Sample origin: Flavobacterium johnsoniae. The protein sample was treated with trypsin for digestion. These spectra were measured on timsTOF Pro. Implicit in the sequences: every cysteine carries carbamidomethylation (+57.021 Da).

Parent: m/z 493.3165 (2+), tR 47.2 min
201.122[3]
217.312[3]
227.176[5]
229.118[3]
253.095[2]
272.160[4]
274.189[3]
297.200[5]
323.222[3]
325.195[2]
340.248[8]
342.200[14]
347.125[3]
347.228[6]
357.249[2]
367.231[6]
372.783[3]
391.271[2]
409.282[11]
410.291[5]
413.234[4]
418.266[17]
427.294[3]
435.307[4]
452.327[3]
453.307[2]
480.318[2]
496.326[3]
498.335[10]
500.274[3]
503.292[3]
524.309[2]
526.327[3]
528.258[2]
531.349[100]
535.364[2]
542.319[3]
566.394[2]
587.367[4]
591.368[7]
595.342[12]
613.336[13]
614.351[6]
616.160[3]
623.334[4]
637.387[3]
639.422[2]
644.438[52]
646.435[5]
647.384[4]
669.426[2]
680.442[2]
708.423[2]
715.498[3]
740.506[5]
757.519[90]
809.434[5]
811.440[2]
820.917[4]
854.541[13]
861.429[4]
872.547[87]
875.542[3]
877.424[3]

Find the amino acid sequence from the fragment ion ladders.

The neutral mass is 984.618 Da for the 2+ precursor at m/z 493.3165.

y fragments, read from the C-terminus, starting with one water and one proton (19.018):
y? 347.228: +328.210 = a stretch of undetermined residues
y? 418.266: +71.038 = A
y? 531.349: +113.083 = L/I
y? 644.438: +113.089 = L/I
y? 757.519: +113.081 = L/I
y? 872.547: +115.028 = D
What is left from the last y ion to MH+: 113.08 = L/I

From a start of one proton (1.007), the b ions read from the N-terminal end:
b2 229.118: +228.111 = a gap that fits D + L/I, or E + V, or M + P (order open)
b3 342.200: +113.082 = L/I

Result: LDLLLA<gap 328.210>, incomplete where a mass is shown. Each L may be isoleucine.

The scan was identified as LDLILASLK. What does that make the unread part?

328.210: SLK, 328.211 by calculation
Peptide mass: 984.622 Da (calculated).

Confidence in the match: very strong, 99%
Ion assignments: 347.228 [y3], 418.266 [y4], 531.349 [y5], 644.438 [y6], 757.519 [y7], 872.547 [y8], 229.118 [b2], 342.200 [b3], 854.541 [y8-H2O], 708.423 [b7-H2O], 201.122 [a2], 227.176 [internal LI], 272.160 [internal LAS]